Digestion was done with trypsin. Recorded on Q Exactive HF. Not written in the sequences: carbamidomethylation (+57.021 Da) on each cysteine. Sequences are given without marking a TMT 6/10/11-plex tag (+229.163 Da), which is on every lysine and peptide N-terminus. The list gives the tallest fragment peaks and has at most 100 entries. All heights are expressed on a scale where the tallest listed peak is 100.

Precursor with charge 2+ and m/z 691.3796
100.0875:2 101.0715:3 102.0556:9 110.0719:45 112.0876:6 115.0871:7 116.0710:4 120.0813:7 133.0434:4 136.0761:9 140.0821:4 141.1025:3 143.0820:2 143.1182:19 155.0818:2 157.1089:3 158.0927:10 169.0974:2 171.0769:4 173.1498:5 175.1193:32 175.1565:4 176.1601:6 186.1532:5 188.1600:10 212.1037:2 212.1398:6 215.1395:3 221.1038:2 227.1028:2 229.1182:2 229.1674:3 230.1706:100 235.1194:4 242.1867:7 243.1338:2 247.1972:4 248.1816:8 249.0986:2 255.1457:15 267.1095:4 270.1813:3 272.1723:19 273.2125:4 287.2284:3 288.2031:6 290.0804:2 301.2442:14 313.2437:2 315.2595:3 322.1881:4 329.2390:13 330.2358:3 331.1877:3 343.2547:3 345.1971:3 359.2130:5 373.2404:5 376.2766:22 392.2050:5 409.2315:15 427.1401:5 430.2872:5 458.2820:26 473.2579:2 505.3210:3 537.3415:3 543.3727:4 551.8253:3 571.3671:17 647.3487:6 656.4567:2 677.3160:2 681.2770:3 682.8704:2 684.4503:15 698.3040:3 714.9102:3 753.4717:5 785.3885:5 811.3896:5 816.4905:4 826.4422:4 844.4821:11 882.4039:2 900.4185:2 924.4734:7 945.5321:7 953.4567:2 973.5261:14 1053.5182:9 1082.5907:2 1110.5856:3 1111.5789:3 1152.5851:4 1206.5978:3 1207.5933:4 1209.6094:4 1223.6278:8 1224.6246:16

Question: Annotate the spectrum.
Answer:
102.0556,imm. E
110.0719,imm. H
112.0876,imm. R-17
133.0434,imm. C(cam)
157.1089,y_1-18
158.0927,y_1-17
175.1193,y_1
230.1706,cleaved tag
255.1457,y_2-17
272.1723,y_2
301.2442,a_1
329.2390,b_1
392.2050,y_3-17
409.2315,y_3
427.1401,int(CEH)
430.2872,a_2
458.2820,b_2
543.3727,a_3
571.3671,b_3
656.4567,a_4
681.2770,y_5-17
682.8704,prec-17^2
684.4503,b_4
698.3040,y_5
811.3896,y_6
816.4905,a_5
844.4821,b_5
924.4734,y_7
945.5321,a_6
973.5261,b_6
1053.5182,y_8
1082.5907,a_7
1110.5856,b_7

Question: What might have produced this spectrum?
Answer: VEILCEHPR - almost certain, 99%